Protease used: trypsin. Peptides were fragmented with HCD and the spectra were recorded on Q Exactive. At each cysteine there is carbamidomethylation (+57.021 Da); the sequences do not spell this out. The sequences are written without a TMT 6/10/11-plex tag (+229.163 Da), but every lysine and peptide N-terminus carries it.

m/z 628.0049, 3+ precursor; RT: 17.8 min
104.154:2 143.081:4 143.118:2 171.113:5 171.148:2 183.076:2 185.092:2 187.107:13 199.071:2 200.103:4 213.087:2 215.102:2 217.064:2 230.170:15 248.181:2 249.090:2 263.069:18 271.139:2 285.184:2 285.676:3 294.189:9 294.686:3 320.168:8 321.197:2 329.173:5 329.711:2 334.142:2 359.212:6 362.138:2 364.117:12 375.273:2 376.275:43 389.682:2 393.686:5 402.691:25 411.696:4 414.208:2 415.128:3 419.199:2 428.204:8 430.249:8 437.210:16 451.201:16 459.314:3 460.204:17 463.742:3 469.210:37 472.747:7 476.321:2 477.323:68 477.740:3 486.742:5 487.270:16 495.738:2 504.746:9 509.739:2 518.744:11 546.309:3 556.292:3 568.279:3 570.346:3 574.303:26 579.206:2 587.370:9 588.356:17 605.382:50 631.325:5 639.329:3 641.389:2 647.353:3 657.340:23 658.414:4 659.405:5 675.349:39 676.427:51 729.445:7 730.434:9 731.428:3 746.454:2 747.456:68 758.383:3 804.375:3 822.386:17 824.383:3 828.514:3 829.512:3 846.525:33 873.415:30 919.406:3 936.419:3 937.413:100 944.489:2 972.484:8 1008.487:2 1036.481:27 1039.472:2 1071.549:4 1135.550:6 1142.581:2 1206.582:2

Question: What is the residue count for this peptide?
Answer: It has 14 residues.

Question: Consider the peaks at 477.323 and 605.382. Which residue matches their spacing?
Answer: Peak-to-peak difference 128.059; matches glutamine (Q), residue mass 128.059.

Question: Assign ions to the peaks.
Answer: 376.275 y1 +K, 477.323 y2 +T, 605.382 y3 +Q, 747.456 y5 +AA, 846.525 y6 +V, 359.212 b1 +E, 430.249 b2 +A, 487.270 b3 +G, 574.303 b4 +S, 675.349 b5 +T, 822.386 b6 +M[+15.9949], 937.413 b7 +D, 1036.481 b8 +V, 1135.550 b9 +V, 1206.582 b10 +A, 459.314 y2-H2O, 587.370 y3-H2O, 588.356 y3-NH3, 294.189 y3-H2O^2, 658.414 y4-H2O, 329.711 y4-H2O^2, 729.445 y5-H2O, 730.434 y5-NH3, 828.514 y6-H2O, 556.292 b4-H2O, 657.340 b5-H2O, 758.383 b6-CH4SO, 804.375 b6-H2O, 873.415 b7-CH4SO, 919.406 b7-H2O, 972.484 b8-CH4SO, 1071.549 b9-CH4SO, 1142.581 b10-CH4SO, 546.309 a4, 647.353 a5, 1008.487 a8, 143.081 internal-AA, 143.118 internal-VA-CO, 171.113 internal-VA, 187.107 internal-DV-CO, 200.103 internal-AQ, 215.102 internal-DV, 249.090 internal-TM[+15.9949], 263.069 internal-M[+15.9949]D, 271.139 internal-AAQ, 362.138 internal-M[+15.9949]DV, 364.117 internal-TM[+15.9949]D, 230.170 cleaved tag, 829.512 y6-H2O isotope

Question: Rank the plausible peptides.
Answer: EAGSTM[+15.9949]DVVAAQTK (prob. 99%)

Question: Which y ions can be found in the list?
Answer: y1, y2, y3, y5 and y6.

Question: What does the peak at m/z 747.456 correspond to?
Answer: The peak at m/z 747.456 is assigned to y5, which represents the last 5 residues (AAQTK), charge 1+.